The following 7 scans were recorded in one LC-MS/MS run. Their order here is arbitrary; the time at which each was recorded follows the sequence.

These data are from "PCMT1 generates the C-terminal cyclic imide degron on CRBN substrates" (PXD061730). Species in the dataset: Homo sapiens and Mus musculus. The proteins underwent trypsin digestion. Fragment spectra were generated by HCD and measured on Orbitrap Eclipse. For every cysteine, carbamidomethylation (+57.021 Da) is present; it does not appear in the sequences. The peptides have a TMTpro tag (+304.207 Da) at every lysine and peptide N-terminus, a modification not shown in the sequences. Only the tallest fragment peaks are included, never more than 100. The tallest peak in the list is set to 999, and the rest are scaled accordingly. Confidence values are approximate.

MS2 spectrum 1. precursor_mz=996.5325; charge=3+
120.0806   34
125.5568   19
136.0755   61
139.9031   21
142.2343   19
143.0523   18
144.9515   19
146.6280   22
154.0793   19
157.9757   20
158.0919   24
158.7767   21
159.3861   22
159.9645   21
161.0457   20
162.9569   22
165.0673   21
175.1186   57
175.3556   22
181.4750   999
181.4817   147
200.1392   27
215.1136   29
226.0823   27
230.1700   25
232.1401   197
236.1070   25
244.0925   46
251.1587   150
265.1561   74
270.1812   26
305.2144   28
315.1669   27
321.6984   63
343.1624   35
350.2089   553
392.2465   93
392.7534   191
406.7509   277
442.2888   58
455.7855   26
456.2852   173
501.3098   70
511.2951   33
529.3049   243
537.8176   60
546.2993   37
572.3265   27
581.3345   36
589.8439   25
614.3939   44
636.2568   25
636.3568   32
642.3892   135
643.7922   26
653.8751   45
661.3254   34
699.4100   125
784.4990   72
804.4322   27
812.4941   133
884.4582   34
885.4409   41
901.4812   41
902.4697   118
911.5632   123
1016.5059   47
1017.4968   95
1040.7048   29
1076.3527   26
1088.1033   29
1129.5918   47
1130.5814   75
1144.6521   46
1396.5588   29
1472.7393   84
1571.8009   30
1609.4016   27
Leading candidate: SHIGLVYSQQVNEVLDQLNSLNGR (very strong)
Peak assignments: [(175.1186, "y1"), (232.1401, "y2"), (546.2993, "y5"), (901.4812, "y8"), (1016.5059, "y9"), (1129.5918, "y10"), (392.2465, "b1"), (529.3049, "b2"), (265.1561, "b2++"), (642.3892, "b3"), (321.6984, "b3++"), (699.4100, "b4"), (350.2089, "b4++"), (812.4941, "b5"), (406.7509, "b5++"), (911.5632, "b6"), (456.2852, "b6++"), (537.8176, "b7++"), (581.3345, "b8++"), (158.0919, "y1-NH3"), (215.1136, "y2-NH3"), (884.4582, "y8-NH3"), (511.2951, "b2-H2O"), (572.3265, "b8-H2O++"), (636.3568, "b9-H2O++"), (501.3098, "a2"), (614.3939, "a3"), (784.4990, "a5"), (226.0823, "internal NE-H2O"), (244.0925, "internal NE"), (270.1812, "internal GLV"), (315.1669, "internal LNS"), (343.1624, "internal VNE"), (136.0755, "imm. Y"), (305.2144, "cleaved tag")]
Retention time: 162.1 min

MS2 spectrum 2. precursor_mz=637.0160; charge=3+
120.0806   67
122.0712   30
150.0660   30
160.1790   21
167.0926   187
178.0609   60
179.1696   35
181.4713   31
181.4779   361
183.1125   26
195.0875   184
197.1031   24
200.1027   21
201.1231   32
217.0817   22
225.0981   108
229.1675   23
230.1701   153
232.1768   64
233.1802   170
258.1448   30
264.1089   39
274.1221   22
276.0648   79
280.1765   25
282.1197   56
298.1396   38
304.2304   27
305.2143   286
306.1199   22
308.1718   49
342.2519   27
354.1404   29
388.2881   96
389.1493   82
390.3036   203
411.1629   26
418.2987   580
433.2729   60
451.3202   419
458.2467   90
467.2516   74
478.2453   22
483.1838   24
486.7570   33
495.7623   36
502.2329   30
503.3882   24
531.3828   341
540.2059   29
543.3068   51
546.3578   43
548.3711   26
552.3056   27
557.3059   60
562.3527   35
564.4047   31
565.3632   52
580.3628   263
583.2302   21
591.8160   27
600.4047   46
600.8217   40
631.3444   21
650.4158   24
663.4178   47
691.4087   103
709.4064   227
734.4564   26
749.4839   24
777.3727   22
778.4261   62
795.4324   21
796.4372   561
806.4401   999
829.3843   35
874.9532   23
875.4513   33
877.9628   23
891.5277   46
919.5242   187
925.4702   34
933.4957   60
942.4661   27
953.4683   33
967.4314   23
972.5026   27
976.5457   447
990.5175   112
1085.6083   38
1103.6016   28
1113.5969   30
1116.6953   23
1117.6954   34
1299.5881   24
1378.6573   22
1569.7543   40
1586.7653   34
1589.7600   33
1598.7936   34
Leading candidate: LLCDIGHSEEK (very strong)
Peak assignments: [(451.3202, "y1"), (580.3628, "y2"), (709.4064, "y3"), (796.4372, "y4"), (933.4957, "y5"), (467.2516, "y5++"), (990.5175, "y6"), (495.7623, "y6++"), (1103.6016, "y7"), (552.3056, "y7++"), (1378.6573, "y9"), (418.2987, "b1"), (531.3828, "b2"), (691.4087, "b3"), (806.4401, "b4"), (919.5242, "b5"), (976.5457, "b6"), (1113.5969, "b7"), (557.3059, "b7++"), (600.8217, "b8++"), (562.3527, "y2-H2O"), (778.4261, "y4-H2O"), (458.2467, "y5-H2O++"), (972.5026, "y6-H2O"), (486.7570, "y6-H2O++"), (591.8160, "b8-H2O++"), (390.3036, "a1"), (503.3882, "a2"), (663.4178, "a3"), (891.5277, "a5"), (1085.6083, "a7"), (631.3444, "parent-NH3+++"), (167.0926, "internal GH-CO"), (195.0875, "internal GH"), (197.1031, "internal HS-CO"), (217.0817, "internal SE"), (225.0981, "internal HS"), (264.1089, "internal GHS-H2O"), (274.1221, "internal LC"), (276.0648, "internal CD"), (282.1197, "internal GHS"), (308.1718, "internal IGH"), (354.1404, "internal HSE"), (389.1493, "internal LCD"), (411.1629, "internal GHSE"), (483.1838, "internal HSEE"), (502.2329, "internal LCDI"), (305.2143, "cleaved tag")]
Retention time: 104.5 min

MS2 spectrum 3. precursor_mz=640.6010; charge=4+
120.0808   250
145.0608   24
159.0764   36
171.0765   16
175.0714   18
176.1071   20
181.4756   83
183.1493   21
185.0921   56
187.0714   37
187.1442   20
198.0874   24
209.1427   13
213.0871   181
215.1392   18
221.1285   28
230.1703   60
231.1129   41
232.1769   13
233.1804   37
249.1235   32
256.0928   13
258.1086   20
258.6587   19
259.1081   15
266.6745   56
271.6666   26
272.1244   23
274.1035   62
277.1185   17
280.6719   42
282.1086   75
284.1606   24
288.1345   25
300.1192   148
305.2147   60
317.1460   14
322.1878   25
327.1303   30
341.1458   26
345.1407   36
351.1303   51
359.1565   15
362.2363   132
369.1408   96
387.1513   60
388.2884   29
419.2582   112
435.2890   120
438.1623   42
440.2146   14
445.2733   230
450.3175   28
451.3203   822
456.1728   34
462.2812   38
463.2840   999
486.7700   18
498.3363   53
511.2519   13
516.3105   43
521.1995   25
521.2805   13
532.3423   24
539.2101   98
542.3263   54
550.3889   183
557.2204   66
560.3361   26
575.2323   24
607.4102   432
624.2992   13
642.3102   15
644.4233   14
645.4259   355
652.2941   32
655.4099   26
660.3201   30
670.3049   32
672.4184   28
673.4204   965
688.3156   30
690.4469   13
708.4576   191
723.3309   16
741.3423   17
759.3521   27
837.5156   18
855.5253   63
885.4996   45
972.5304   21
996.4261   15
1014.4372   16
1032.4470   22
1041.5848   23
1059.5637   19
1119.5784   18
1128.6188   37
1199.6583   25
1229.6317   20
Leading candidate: GTPIPDSSSTLASGEFTGVK (very strong)
Peak assignments: [(451.3203, "y1"), (550.3889, "y2"), (607.4102, "y3"), (708.4576, "y4"), (855.5253, "y5"), (1041.5848, "y7"), (1128.6188, "y8"), (1199.6583, "y9"), (362.2363, "b1"), (463.2840, "b2"), (560.3361, "b3"), (673.4204, "b4"), (885.4996, "b6"), (972.5304, "b7"), (1059.5637, "b8"), (690.4469, "y4-H2O"), (837.5156, "y5-H2O"), (419.2582, "y5-H2O++"), (445.2733, "b2-H2O"), (542.3263, "b3-H2O"), (655.4099, "b4-H2O"), (1229.6317, "b10-H2O"), (435.2890, "a2"), (532.3423, "a3"), (645.4259, "a4"), (145.0608, "internal SG"), (159.0764, "internal AS"), (175.0714, "internal SS"), (185.0921, "internal PD-CO"), (187.0714, "internal GE"), (187.1442, "internal TL-CO"), (213.0871, "internal PD"), (215.1392, "internal TL"), (221.1285, "internal FT-CO"), (231.1129, "internal FT-H2O"), (249.1235, "internal FT"), (256.0928, "internal SGE-H2O"), (259.1081, "internal EF-H2O"), (274.1035, "internal SGE"), (277.1185, "internal EF"), (282.1086, "internal PDS-H2O"), (300.1192, "internal PDS"), (345.1407, "internal ASGE"), (387.1513, "internal PDSS"), (575.2323, "internal PDSSST"), (120.0808, "imm. F"), (305.2147, "cleaved tag")]
Retention time: 115.0 min

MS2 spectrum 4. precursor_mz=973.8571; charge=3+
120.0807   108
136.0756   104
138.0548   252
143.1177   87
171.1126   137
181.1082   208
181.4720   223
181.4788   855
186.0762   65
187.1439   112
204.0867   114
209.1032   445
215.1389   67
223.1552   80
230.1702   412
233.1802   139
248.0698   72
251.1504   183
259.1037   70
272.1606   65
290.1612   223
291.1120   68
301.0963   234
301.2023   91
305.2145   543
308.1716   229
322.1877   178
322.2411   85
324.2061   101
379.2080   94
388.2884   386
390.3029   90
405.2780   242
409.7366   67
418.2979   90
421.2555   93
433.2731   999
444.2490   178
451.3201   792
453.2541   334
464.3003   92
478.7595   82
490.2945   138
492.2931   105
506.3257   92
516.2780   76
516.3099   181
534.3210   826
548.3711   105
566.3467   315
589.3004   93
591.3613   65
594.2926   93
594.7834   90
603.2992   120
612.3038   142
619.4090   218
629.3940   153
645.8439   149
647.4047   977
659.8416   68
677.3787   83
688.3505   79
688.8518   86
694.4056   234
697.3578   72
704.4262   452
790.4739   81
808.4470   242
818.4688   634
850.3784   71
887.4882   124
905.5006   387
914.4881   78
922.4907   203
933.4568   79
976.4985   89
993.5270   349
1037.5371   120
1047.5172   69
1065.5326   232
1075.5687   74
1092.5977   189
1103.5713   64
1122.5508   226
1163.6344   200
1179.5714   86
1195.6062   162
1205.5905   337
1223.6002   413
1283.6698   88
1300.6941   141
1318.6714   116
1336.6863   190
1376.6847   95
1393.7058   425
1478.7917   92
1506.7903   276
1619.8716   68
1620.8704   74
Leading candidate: QTIGNSCGTIGLIHAVANNQDK (very strong)
Peak assignments: [(451.3201, "y1"), (566.3467, "y2"), (694.4056, "y3"), (808.4470, "y4"), (922.4907, "y5"), (993.5270, "y6"), (1092.5977, "y7"), (1163.6344, "y8"), (1300.6941, "y9"), (433.2731, "b1"), (534.3210, "b2"), (647.4047, "b3"), (704.4262, "b4"), (818.4688, "b5"), (905.5006, "b6"), (1065.5326, "b7"), (1122.5508, "b8"), (1223.6002, "b9"), (1336.6863, "b10"), (1393.7058, "b11"), (1506.7903, "b12"), (1619.8716, "b13"), (914.4881, "b15++"), (677.3787, "y3-NH3"), (976.4985, "y6-NH3"), (1075.5687, "y7-NH3"), (1283.6698, "y9-NH3"), (516.3099, "b2-H2O"), (629.3940, "b3-H2O"), (887.4882, "b6-H2O"), (1047.5172, "b7-H2O"), (1205.5905, "b9-H2O"), (1318.6714, "b10-H2O"), (1376.6847, "b11-NH3"), (405.2780, "a1"), (506.3257, "a2"), (619.4090, "a3"), (790.4739, "a5"), (1037.5371, "a7"), (1195.6062, "a9"), (1478.7917, "a12"), (143.1177, "internal IG-CO"), (171.1126, "internal IG"), (181.1082, "internal HA-CO"), (187.1439, "internal TI-CO"), (209.1032, "internal HA"), (215.1389, "internal TI"), (223.1552, "internal IH-CO"), (248.0698, "internal SC"), (251.1504, "internal IH"), (259.1037, "internal GNS"), (272.1606, "internal TIG"), (308.1716, "internal HAV"), (322.1877, "internal IHA"), (379.2080, "internal HAVA"), (421.2555, "internal GLIH"), (305.2145, "cleaved tag"), (1620.8704, "b13 isotope")]
Retention time: 118.2 min

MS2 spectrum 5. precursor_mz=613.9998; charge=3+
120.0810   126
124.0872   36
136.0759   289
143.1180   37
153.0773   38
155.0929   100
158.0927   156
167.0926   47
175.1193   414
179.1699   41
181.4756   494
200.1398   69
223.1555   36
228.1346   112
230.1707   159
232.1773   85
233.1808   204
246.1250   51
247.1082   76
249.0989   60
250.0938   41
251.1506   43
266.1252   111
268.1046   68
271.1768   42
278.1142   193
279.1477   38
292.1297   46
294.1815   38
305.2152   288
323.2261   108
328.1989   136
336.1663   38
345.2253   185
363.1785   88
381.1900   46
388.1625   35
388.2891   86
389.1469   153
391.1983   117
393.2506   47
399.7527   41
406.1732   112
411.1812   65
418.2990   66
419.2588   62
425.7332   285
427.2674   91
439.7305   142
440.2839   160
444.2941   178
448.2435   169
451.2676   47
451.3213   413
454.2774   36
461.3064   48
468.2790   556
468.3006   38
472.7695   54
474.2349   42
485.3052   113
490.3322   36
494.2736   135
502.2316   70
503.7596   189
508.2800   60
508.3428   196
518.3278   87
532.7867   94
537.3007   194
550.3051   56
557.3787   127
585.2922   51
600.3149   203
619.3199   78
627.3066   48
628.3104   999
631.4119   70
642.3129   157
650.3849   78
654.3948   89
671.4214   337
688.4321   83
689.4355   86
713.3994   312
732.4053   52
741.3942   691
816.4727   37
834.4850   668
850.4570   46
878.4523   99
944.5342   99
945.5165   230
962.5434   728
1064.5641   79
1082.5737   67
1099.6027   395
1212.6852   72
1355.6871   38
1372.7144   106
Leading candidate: YCLHQYNIVGLR (very strong)
Peak assignments: [(175.1193, "y1"), (345.2253, "y3"), (444.2941, "y4"), (557.3787, "y5"), (671.4214, "y6"), (834.4850, "y7"), (962.5434, "y8"), (1099.6027, "y9"), (550.3051, "y9++"), (1212.6852, "y10"), (1372.7144, "y11"), (468.2790, "b1"), (628.3104, "b2"), (741.3942, "b3"), (878.4523, "b4"), (439.7305, "b4++"), (503.7596, "b5++"), (585.2922, "b6++"), (642.3129, "b7++"), (158.0927, "y1-NH3"), (271.1768, "y2-NH3"), (328.1989, "y3-NH3"), (427.2674, "y4-NH3"), (654.3948, "y6-NH3"), (945.5165, "y8-NH3"), (1082.5737, "y9-NH3"), (1355.6871, "y11-NH3"), (440.2839, "a1"), (600.3149, "a2"), (713.3994, "a3"), (850.4570, "a4"), (200.1398, "internal NI-CO"), (223.1555, "internal LH-CO"), (228.1346, "internal NI"), (251.1506, "internal LH"), (266.1252, "internal HQ"), (278.1142, "internal YN"), (292.1297, "internal QY"), (391.1983, "internal YNI"), (406.1732, "internal QYN"), (411.1812, "internal CLH"), (136.0759, "imm. Y"), (305.2152, "cleaved tag")]
Retention time: 106.6 min

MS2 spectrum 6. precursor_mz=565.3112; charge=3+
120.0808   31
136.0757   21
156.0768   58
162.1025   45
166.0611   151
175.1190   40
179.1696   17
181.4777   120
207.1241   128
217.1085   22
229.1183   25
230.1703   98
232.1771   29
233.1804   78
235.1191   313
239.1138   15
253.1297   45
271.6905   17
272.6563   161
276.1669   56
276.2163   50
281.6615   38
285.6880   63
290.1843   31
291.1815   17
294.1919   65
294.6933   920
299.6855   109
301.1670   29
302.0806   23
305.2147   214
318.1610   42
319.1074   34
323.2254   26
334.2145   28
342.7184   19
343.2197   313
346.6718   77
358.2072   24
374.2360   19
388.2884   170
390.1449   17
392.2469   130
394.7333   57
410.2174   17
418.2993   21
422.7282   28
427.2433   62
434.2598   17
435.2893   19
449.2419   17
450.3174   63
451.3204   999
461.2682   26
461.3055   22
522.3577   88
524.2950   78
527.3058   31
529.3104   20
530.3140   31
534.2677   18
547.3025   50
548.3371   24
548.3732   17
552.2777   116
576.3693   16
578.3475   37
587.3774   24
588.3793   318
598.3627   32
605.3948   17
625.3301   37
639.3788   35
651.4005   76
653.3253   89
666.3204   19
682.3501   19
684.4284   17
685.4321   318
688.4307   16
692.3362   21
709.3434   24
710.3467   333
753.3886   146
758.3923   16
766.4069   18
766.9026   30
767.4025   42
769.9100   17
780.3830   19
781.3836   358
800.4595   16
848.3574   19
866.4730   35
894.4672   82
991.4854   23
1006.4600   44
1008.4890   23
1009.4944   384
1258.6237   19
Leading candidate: SCTGALDPHK (very strong)
Peak assignments: [(451.3204, "y1"), (588.3793, "y2"), (294.6933, "y2++"), (685.4321, "y3"), (343.2197, "y3++"), (800.4595, "y4"), (392.2469, "b1"), (552.2777, "b2"), (653.3253, "b3"), (710.3467, "b4"), (781.3836, "b5"), (894.4672, "b6"), (1009.4944, "b7"), (534.2677, "b2-H2O"), (692.3362, "b4-H2O"), (991.4854, "b7-H2O"), (625.3301, "a3"), (682.3501, "a4"), (753.3886, "a5"), (866.4730, "a6"), (207.1241, "internal PH-CO"), (229.1183, "internal LD"), (235.1191, "internal PH"), (319.1074, "internal CTG"), (390.1449, "internal CTGA"), (305.2147, "cleaved tag")]
Retention time: 70.4 min

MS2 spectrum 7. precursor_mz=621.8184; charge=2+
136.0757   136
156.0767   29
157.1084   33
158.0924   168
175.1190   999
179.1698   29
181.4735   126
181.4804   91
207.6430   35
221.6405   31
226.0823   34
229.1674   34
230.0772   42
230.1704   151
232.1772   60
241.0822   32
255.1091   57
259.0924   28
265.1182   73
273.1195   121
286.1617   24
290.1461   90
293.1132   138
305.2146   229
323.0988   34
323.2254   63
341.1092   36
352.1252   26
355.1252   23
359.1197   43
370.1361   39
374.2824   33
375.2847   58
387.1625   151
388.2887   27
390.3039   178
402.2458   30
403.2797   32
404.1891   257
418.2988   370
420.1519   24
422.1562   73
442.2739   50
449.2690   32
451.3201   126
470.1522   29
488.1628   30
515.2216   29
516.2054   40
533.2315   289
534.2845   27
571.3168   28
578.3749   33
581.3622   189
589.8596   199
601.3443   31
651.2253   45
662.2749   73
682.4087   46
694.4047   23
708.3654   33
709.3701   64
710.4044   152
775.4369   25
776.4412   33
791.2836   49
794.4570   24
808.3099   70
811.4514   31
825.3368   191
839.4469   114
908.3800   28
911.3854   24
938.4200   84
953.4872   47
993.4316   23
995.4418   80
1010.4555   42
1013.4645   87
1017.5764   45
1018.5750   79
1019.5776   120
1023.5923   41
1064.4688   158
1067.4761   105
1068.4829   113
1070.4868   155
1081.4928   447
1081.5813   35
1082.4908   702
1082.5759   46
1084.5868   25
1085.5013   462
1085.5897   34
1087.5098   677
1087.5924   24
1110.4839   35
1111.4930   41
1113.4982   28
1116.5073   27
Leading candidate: IYEENDR (very strong)
Peak assignments: [(175.1190, "y1"), (290.1461, "y2"), (404.1891, "y3"), (533.2315, "y4"), (662.2749, "y5"), (825.3368, "y6"), (418.2988, "b1"), (581.3622, "b2"), (710.4044, "b3"), (839.4469, "b4"), (953.4872, "b5"), (157.1084, "y1-H2O"), (158.0924, "y1-NH3"), (273.1195, "y2-NH3"), (387.1625, "y3-NH3"), (515.2216, "y4-H2O"), (516.2054, "y4-NH3"), (808.3099, "y6-NH3"), (390.3039, "a1"), (682.4087, "a3"), (811.4514, "a4"), (341.1092, "internal END-H2O"), (359.1197, "internal END"), (422.1562, "internal YEE"), (488.1628, "internal EEND"), (136.0757, "imm. Y"), (305.2146, "cleaved tag")]
Retention time: 57.7 min